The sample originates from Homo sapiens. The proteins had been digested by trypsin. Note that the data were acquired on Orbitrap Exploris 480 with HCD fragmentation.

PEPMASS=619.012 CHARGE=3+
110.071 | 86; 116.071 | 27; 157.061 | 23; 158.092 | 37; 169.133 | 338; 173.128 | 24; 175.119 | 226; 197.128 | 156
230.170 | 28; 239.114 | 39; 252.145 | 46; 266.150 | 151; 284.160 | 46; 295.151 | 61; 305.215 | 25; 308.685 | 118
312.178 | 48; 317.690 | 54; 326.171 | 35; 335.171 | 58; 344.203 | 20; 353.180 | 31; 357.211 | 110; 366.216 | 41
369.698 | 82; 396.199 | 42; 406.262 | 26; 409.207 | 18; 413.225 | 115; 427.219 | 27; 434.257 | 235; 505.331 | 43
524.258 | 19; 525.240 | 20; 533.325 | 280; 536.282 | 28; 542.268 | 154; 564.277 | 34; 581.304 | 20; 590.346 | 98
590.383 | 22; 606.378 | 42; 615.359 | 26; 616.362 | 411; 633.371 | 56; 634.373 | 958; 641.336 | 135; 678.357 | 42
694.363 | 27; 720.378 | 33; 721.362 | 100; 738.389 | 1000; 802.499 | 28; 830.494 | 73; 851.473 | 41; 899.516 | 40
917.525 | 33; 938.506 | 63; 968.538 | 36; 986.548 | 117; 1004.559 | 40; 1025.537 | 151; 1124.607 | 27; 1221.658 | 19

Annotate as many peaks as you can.
175.119 (y1) | 312.178 (y2) | 413.225 (y3) | 542.268 (y4) | 641.336 (y5) | 738.389 (y6) | 369.698 (y6^2) | 851.473 (y7) | 938.506 (y8) | 1025.537 (y9) | 1124.607 (y10) | 1221.658 (y11) | 434.257 (b1) | 533.325 (b2) | 634.373 (b3) | 830.494 (b5) | 917.525 (b6) | 1004.559 (b7) | 158.092 (y1-NH3) | 295.151 (y2-NH3) | 396.199 (y3-NH3) | 524.258 (y4-H2O) | 525.240 (y4-NH3) | 720.378 (y6-H2O) | 721.362 (y6-NH3) | 616.362 (b3-H2O) | 899.516 (b6-H2O) | 986.548 (b7-H2O) | 406.262 (a1) | 505.331 (a2) | 606.378 (a3) | 802.499 (a5) | 169.133 (int(PV-CO)) | 197.128 (int(PV)) | 239.114 (int(TH)) | 266.150 (int(PVS-H2O)) | 284.160 (int(PVS)) | 326.171 (int(PVE)) | 427.219 (int(PVET)) | 564.277 (int(PVETH)) | 110.071 (imm H) | 305.215 (cleaved tag)

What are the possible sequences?
(+304.21)-EVTPVSSIPVETHR (0.99)